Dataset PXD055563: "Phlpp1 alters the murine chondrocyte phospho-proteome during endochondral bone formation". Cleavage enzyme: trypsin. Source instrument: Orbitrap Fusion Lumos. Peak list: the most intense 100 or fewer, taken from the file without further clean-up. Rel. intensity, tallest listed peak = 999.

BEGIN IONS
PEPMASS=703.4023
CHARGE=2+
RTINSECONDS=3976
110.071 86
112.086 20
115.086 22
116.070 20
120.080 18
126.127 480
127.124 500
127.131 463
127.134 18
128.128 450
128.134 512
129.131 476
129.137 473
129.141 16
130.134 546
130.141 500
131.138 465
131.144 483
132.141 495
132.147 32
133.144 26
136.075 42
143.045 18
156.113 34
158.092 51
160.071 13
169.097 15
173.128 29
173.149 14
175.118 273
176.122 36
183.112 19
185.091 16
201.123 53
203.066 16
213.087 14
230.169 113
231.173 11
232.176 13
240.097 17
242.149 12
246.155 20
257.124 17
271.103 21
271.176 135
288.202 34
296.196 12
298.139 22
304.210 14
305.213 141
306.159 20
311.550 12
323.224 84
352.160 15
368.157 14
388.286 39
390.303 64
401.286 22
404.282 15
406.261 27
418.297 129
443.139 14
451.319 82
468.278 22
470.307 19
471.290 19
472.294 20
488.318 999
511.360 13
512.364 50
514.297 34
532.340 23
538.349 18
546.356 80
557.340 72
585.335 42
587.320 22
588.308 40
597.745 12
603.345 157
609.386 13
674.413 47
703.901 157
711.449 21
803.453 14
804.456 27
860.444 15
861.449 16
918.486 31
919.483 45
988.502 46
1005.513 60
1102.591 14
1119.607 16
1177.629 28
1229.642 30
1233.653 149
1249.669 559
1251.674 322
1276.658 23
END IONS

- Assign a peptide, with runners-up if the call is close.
  [TMTpro]-LQEENSILR
Conf.: near certain

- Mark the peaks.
  - 112.086: Imm-R-NH3
- 126.127: tag reporter
- 127.124: tag reporter
- 127.131: tag reporter
- 127.134: tag reporter
- 128.128: tag reporter
- 128.134: tag reporter
- 129.131: tag reporter
- 129.137: tag reporter
- 129.141: tag reporter
- 130.134: tag reporter
- 130.141: tag reporter
- 131.138: tag reporter
- 131.144: tag reporter
- 132.141: tag reporter
- 132.147: tag reporter
- 133.144: tag reporter
- 158.092: y1-NH3
- 175.118: y1
- 176.122: y1 M+1
- 271.176: y2-NH3
- 288.202: y2
- 305.213: tag ion
- 390.303: a1
- 401.286: y3
- 418.297: b1
- 470.307: y4-H2O
- 471.290: y4-NH3
- 488.318: y4
- 546.356: b2
- 585.335: y5-NH3
- 860.444: y7
- 861.449: y7 M+1
- 918.486: b5
- 988.502: y8
- 1005.513: b6

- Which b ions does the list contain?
  b1, b2, b5 and b6.

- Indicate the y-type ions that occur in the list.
  y1, y2, y3, y4, y7 and y8.

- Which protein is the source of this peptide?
  Ninein (Nin, Q61043), residues 1509 to 1517.

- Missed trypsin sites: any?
  There are none.